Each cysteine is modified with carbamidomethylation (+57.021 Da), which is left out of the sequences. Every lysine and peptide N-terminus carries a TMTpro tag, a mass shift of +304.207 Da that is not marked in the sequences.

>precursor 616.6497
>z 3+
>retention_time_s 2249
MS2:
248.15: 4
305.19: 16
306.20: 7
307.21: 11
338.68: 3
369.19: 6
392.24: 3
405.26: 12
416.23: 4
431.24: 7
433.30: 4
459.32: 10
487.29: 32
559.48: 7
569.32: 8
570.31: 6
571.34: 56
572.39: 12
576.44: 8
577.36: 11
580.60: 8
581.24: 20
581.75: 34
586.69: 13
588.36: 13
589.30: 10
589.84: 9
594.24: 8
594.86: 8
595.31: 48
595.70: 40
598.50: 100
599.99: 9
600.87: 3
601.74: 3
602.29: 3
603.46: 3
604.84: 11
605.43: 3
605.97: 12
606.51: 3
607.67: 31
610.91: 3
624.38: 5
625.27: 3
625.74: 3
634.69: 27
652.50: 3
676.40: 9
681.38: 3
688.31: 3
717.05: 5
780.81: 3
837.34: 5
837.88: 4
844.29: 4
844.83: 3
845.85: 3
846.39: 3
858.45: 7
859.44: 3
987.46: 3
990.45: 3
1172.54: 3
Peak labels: y3 (416.23), y4 (487.29), y5 (624.38), y7 (858.45), y8 (987.46), y10 (1172.54), y10++ (586.69), b3 (577.36), b4 (676.40), b7 (990.45), b10++ (681.38), b11++ (717.05), b12++ (780.81), b13++ (837.34), b2-NH3 (459.32), y5 isotope (625.27), y7 isotope (859.44)
Peptide call: GNTVNAESM[+15.9949]HAQLR
ID confidence: secure, 99%
Molecular formula: C69[13C]7H127N23[15N]2O26S
Monoisotopic mass: 1846.9280 Da
Error: -0.4 ppm
Matched intensity: 17%
Backbone bonds with an ion: 9 of 13
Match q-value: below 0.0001
Organism: Streptomyces formicae

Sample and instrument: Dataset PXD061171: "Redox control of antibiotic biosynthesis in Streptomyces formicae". Origin (species): Streptomyces formicae. Sample details: material: whole-cell biomass; medium: SFM agar; time: 5 days growth. The enzyme used for digestion was trypsin. The peptide ions were fragmented by CID; the mass spectrometer was Orbitrap Eclipse. Fragment masses are of low resolution, good to about 0.5 m/z.